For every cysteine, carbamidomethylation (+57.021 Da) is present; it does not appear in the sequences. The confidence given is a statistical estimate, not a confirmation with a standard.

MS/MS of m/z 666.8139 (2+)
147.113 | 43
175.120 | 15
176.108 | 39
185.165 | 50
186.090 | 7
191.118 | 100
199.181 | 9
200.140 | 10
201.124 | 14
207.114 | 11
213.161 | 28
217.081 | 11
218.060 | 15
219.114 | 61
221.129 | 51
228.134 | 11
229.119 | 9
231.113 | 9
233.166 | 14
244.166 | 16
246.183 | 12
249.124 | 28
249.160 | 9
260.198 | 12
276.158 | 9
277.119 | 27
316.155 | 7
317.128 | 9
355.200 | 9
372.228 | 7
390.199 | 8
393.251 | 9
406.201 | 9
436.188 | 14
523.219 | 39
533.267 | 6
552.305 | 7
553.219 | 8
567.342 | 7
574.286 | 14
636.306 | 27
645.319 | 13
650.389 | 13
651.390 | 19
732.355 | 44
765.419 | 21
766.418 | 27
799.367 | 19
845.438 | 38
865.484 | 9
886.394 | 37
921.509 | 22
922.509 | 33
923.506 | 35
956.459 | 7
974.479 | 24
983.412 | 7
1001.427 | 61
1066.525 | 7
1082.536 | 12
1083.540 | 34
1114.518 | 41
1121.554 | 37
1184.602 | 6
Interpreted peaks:
147.113	y1 +K
276.158	y2 +E
436.188	y3 +C
523.219	y4 +S
636.306	y5 +L
799.367	y6 +Y
886.394	y7 +S
1001.427	y8 +D
1114.518	y9 +L
219.114	b2 +AF
983.412	y8-H2O
191.118	a2
Assignment: AFLDSYLSCEK
Estimated confidence: secure
PTMs: only the fixed ones | Molecular formula: C59H89N13O20S | Bond coverage: 9 of 10 | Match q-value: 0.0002 | Stretches of unproven order: A1-F2
Another precursor seems to contribute: LVFELSASDQPK, charge 2, m/z 667.36; its peaks: b2 213.161, y2 244.166, y3 372.228, y5 574.286, y6 645.319, y7 732.355, y8 845.438, y9 974.479, y10 1121.554

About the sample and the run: Conditions of this sample: organism: Plasmodium falciparum; strain: NF54; extract: streptavidin pull-down of biotinylated proteins; method: nanoLC-MS/MS Orbitrap Exploris 480 DDA positive mode. Digested with trypsin. Spectra were acquired by HCD fragmentation.